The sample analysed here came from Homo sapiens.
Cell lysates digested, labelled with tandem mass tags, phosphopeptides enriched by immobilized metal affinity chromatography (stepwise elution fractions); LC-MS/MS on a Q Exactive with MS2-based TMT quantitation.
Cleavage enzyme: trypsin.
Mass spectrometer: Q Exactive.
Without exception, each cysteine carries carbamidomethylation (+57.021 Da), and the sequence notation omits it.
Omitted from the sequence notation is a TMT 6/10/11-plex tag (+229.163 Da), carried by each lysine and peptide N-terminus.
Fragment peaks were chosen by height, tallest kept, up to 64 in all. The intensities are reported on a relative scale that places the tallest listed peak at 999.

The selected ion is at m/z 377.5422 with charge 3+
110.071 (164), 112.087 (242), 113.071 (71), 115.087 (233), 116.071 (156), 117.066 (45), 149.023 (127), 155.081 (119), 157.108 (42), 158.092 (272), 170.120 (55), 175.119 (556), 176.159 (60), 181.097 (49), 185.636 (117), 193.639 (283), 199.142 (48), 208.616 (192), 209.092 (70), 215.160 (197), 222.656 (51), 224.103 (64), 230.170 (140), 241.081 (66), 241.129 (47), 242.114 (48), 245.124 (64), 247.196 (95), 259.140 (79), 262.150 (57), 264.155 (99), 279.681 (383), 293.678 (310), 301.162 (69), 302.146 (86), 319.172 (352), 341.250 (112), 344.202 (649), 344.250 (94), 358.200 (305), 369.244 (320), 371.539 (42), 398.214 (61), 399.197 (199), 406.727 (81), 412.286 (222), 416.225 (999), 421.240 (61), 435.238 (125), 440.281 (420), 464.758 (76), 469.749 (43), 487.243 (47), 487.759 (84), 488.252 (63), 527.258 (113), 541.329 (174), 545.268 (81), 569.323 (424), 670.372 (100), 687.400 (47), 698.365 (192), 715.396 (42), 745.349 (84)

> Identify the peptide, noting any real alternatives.
RAEEPGSR
ID confidence: very high, 99%
Also possible: n/a

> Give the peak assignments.
175.12,y1
262.15,y2
319.17,y3
416.23,y4
208.62,y4^2
545.27,y5
745.35,y7
193.64,b1^2
293.68,b3^2
715.40,b4
358.20,b4^2
406.73,b5^2
435.24,b6^2
157.11,y1-H2O
158.09,y1-NH3
245.12,y2-NH3
301.16,y3-H2O
302.15,y3-NH3
398.21,y4-H2O
399.20,y4-NH3
527.26,y5-H2O
440.28,b2-NH3
569.32,b3-NH3
698.37,b4-NH3
469.75,b7-H2O^2
687.40,a4
371.54,precursor-H2O^3
155.08,int(PG)
224.10,int(PGS-H2O)
242.11,int(PGS)
112.09,imm(R-NH3)
230.17,intact tag

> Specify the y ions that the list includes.
y1, y2, y3, y4, y5 and y7.

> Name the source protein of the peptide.
Protein PRRC2A (PRRC2A, P48634), residues 2139 to 2146.

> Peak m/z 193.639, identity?
That's b1^2 at m/z 193.639, in other words the first residue (R), charge 2+.

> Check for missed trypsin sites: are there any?
It contains 1, located after R1.